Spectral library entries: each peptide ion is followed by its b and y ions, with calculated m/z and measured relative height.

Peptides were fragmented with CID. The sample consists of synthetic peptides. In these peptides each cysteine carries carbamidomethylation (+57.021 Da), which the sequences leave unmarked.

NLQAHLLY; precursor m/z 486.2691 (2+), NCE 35
- 182.08 58 y1
- 228.13 13 b2
- 295.17 5 y2
- 339.19 5 b6²⁺
- 356.19 6 b3
- 372.71 7 y6²⁺
- 395.73 30 b7²⁺
- 408.25 3 y3
- 427.23 3 b4
- 429.25 12 y7²⁺
- 545.31 3 y4
- 564.29 3 b5
- 616.35 16 y5
- 677.37 11 b6
- 744.40 32 y6
- 790.46 100 b7

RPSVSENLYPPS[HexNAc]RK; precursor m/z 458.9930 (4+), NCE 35
- 171.10 1 b3²⁺
- 220.63 2 b4²⁺
- 254.16 18 b2
- 264.15 10 b5²⁺
- 317.50 1 y6³⁺
- 328.67 21 b6²⁺
- 341.19 6 b3
- 345.69 3 y4²⁺
- 355.20 3 y7³⁺
- 385.69 23 b7²⁺
- 393.21 21 y8³⁺
- 394.22 42 y5²⁺
- 436.23 15 y9³⁺
- 440.26 49 b4
- 442.24 52 b8²⁺
- 465.24 3 y10³⁺
- 475.75 66 y6²⁺
- 498.26 1 y11³⁺
- 523.77 6 b9²⁺
- 527.29 27 b5
- 532.29 34 y7²⁺
- 559.62 4 y13³⁺
- 572.29 1 b10²⁺
- 589.31 100 y8²⁺
- 653.84 13 y9²⁺
- 656.34 7 b6
- 690.38 8 y4
- 697.35 24 y10²⁺
- 746.89 2 y11²⁺
- 770.38 8 b7
- 787.43 1 y5
- 883.46 1 b8

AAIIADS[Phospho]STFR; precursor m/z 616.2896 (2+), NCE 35
- 256.17 31 b3
- 322.19 6 y2
- 339.14 2 y5²⁺
- 369.25 28 b4
- 423.24 10 y3
- 440.29 23 b5
- 488.71 19 y8²⁺
- 510.27 3 y4
- 545.25 50 y9²⁺
- 555.31 13 b6
- 580.77 6 y10²⁺
- 677.27 18 y5
- 722.31 1 b7
- 792.29 57 y6
- 809.34 2 b8
- 863.33 100 y7
- 976.41 48 y8
- 1057.46 3 b10
- 1089.50 2 y9

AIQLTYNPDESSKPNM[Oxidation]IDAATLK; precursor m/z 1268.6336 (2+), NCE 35
- 426.27 3 b4
- 432.28 5 y4
- 503.32 37 y5
- 527.32 11 b5
- 609.33 1 y11²⁺
- 618.35 13 y6
- 690.38 7 b6
- 724.36 2 b13²⁺
- 731.43 7 y7
- 772.88 1 b14²⁺
- 804.43 19 b7
- 829.90 2 b15²⁺
- 866.92 5 y16²⁺
- 878.47 3 y8
- 901.48 3 b8
- 903.42 2 b16²⁺
- 923.95 11 y17²⁺
- 959.96 2 b17²⁺
- 992.51 3 y9
- 1005.48 12 y18²⁺
- 1016.50 5 b9
- 1017.48 4 b18²⁺
- 1053.00 2 b19²⁺
- 1056.00 9 y19²⁺
- 1088.52 4 b20²⁺
- 1089.56 100 y10
- 1112.54 16 y20²⁺
- 1139.04 2 b21²⁺
- 1145.55 13 b10
- 1176.57 7 y21²⁺
- 1195.58 7 b22²⁺
- 1217.66 19 y11
- 1232.58 14 b11
- 1304.69 12 y12
- 1319.61 5 b12
- 1391.72 27 y13
- 1447.71 12 b13
- 1520.76 29 y14
- 1544.76 2 b14
- 1635.79 7 y15
- 1658.80 3 b15
- 1732.84 79 y16
- 1805.84 1 b16
- 1846.89 26 y17
- 1918.92 6 b17